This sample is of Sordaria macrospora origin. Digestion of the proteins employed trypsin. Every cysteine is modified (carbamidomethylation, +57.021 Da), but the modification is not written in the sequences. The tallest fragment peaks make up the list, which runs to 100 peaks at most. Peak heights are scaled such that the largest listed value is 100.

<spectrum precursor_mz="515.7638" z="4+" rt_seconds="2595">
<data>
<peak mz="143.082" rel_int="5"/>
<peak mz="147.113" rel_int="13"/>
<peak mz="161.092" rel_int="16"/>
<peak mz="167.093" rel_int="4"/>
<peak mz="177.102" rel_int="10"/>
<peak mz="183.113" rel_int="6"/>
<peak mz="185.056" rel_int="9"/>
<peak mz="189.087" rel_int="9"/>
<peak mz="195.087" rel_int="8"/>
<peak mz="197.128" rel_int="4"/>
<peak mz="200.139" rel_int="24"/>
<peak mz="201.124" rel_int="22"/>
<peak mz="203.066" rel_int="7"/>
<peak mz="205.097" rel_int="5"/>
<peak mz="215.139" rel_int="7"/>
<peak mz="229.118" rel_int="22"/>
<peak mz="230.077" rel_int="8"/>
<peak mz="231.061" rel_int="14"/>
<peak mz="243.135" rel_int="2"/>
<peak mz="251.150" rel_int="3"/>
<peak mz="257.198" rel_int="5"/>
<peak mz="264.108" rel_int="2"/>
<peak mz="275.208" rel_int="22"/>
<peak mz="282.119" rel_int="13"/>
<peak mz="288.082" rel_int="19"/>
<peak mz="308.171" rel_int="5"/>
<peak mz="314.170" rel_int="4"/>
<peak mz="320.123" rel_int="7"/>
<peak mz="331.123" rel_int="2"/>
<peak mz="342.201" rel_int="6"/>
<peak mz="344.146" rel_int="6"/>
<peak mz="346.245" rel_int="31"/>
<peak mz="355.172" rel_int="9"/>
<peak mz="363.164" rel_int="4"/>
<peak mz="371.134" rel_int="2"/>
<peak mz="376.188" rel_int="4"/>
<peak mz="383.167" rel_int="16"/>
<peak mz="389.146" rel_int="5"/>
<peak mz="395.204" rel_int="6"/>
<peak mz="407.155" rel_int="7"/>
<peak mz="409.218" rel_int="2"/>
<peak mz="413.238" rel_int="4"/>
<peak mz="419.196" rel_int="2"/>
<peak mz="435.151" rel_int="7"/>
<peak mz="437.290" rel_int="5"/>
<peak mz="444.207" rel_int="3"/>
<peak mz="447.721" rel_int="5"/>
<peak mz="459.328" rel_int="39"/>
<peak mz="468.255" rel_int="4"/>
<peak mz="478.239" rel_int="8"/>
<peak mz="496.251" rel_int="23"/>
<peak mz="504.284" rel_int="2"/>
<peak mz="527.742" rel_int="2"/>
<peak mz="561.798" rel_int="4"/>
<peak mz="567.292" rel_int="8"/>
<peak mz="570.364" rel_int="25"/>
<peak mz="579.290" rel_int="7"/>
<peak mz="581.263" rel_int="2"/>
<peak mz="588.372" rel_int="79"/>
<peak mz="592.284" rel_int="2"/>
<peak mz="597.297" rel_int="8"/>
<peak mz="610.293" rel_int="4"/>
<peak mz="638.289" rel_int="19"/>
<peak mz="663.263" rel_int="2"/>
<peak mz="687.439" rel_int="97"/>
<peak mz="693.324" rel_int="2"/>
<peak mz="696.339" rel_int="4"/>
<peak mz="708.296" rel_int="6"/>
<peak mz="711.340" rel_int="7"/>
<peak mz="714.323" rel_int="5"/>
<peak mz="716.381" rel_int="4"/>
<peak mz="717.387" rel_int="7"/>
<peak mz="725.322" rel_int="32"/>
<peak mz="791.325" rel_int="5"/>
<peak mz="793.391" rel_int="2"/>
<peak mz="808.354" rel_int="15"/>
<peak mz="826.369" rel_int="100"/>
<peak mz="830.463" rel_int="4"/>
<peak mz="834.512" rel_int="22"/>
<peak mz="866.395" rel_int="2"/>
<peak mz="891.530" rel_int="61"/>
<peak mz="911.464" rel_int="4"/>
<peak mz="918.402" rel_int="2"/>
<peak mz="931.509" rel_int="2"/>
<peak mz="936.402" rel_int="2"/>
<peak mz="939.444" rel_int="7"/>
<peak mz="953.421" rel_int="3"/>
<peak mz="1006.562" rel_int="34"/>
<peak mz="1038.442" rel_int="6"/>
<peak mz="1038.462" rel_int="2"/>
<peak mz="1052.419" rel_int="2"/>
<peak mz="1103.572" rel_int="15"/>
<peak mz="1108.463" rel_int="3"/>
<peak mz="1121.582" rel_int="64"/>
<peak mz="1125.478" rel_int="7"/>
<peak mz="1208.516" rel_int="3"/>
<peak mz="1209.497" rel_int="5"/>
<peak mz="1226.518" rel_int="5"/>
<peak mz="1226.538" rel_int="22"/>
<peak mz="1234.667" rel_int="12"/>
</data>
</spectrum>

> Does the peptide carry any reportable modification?
None.

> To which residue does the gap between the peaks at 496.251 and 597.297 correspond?
gap=101.046; residue=threonine (T); residue mass=101.048

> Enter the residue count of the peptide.
The peptide is 19 residues long.

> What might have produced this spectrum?
TSGHLTNDLDDGFVEIAKK (confident, 99%)

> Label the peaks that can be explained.
147.113 [y(1) +K] | 275.208 [y(2) +K] | 346.245 [y(3) +A] | 459.328 [y(4) +I] | 588.372 [y(5) +E] | 687.439 [y(6) +V] | 834.512 [y(7) +F] | 891.530 [y(8) +G] | 1006.562 [y(9) +D] | 1121.582 [y(10) +D] | 1234.667 [y(11) +L] | 189.087 [b(2) +TS] | 383.167 [b(4) +GH] | 496.251 [b(5) +L] | 597.297 [b(6) +T] | 711.340 [b(7) +N] | 826.369 [b(8) +D] | 939.444 [b(9) +L] | 527.742 [b(10)++ +D] | 1226.538 [b(12) +DG] | 257.198 [y(2)-H2O] | 570.364 [y(5)-H2O] | 1103.572 [y(10)-H2O] | 478.239 [b(5)-H2O] | 579.290 [b(6)-H2O] | 693.324 [b(7)-H2O] | 808.354 [b(8)-H2O] | 1208.516 [b(12)-H2O] | 1209.497 [b(12)-NH3] | 161.092 [a(2)] | 355.172 [a(4)] | 468.255 [a(5)] | 167.093 [internal GH-CO] | 177.102 [internal GF-CO] | 195.087 [internal GH] | 197.128 [internal LT-H2O] | 200.139 [internal AK] | 201.124 [internal DL-CO] | 203.066 [internal DD-CO] | 205.097 [internal GF] | 215.139 [internal LT] | 229.118 [internal DL] | 230.077 [internal ND] | 231.061 [internal DD] | 243.135 [internal EI] | 251.150 [internal HL] | 264.108 [internal SGH-H2O] | 282.119 [internal SGH] | 288.082 [internal DDG] | 308.171 [internal GHL] | 314.170 [internal EIA] | 320.123 [internal DGF] | 331.123 [internal TND] | 342.201 [internal VEI] | 344.146 [internal DLD] | 376.188 [internal FVE] | 395.204 [internal SGHL] | 409.218 [internal GHLT] | 413.238 [internal VEIA] | 419.196 [internal DGFV] | 435.151 [internal DDGF] | 444.207 [internal LTND]